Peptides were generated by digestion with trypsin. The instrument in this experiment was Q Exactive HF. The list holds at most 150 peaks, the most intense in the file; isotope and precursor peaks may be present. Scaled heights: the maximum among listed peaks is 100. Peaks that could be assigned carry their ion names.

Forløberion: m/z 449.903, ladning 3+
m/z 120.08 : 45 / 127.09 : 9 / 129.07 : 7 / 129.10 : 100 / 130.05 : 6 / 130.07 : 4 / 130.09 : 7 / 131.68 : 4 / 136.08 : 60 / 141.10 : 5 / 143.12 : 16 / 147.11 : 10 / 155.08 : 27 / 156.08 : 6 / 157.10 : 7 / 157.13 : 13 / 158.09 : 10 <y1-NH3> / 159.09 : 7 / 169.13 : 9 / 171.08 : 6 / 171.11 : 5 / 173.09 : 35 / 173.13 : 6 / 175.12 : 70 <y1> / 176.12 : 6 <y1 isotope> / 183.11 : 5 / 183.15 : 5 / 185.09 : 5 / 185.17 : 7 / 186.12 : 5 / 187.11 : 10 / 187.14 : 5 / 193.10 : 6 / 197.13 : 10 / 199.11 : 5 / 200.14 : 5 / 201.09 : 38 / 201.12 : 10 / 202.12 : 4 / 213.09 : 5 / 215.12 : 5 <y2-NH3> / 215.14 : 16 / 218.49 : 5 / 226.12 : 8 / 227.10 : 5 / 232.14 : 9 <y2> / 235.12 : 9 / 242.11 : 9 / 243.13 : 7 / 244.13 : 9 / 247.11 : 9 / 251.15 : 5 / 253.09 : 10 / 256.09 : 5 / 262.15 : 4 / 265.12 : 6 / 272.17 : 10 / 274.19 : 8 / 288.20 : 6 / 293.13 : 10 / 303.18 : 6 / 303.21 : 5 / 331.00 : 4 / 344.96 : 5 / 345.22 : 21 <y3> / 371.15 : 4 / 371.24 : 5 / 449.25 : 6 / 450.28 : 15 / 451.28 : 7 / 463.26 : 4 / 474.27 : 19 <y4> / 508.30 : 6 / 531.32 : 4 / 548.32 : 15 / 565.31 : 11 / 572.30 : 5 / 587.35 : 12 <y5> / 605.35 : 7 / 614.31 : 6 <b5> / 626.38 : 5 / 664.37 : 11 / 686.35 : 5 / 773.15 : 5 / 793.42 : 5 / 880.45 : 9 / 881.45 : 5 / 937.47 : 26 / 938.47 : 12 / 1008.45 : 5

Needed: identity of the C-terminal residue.
R (arginine).

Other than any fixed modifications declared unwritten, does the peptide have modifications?
Yes, list oxidation on M6.

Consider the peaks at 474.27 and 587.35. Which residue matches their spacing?
The observed gap, 113.08, agrees with the residue mass of leucine or isoleucine (L/I), 113.08.

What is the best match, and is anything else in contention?
KIEQDM[Oxidation]IELGR (0.99)

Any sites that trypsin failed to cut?
1 missed: after K1.

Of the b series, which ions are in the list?
b5.

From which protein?
Plasma membrane t-SNARE, secretory vesicle fusion (Aud_009706, A0A8H3RYN9, Aspergillus udagawae), residues 239 to 249 (other genes whose proteins hold it: 5).

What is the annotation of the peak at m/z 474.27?
The peak at m/z 474.27 is assigned to y4, which represents the last 4 residues (ELGR), charge 1+.